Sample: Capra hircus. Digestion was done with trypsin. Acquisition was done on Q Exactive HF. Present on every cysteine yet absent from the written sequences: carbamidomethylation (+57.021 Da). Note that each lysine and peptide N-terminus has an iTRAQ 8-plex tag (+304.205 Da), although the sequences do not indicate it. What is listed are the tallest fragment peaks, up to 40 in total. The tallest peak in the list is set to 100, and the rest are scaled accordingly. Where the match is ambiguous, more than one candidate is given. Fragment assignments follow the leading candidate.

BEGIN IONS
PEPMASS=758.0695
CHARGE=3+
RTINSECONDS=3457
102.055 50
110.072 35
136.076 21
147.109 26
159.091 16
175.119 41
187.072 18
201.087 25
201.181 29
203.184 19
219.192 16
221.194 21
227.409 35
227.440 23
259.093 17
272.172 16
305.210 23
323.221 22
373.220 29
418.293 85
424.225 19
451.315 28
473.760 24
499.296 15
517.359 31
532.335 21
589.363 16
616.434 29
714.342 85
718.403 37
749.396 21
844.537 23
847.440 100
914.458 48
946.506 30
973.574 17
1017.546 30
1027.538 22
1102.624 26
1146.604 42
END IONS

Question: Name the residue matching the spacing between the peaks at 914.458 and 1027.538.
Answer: The gap comes to 113.080. The residue that fits is leucine or isoleucine (L/I), residue mass 113.084.

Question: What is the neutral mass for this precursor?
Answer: Subtract 1.00728 from the m/z and multiply the result by 3: 2271.187 Da.

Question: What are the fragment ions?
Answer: 175.119 -> y1 +R, 272.172 -> y2 +P, 373.220 -> y3 +T, 714.342 -> y6 +PED, 914.458 -> y8 +SI, 1027.538 -> y9 +L, 532.335 -> b3 +GGL, 589.363 -> b4 +G, 718.403 -> b5 +E, 847.440 -> b6 +E, 946.506 -> b7 +V, 1017.546 -> b8 +A, 1146.604 -> b9 +E, 187.072 -> internal GE, 201.087 -> internal AE, 259.093 -> internal EE, 102.055 -> immonium E, 305.210 -> intact tag

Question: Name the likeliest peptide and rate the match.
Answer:
* GGLGEEVAEVLSIPEDTPR	99%

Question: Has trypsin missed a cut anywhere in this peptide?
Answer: No site was missed.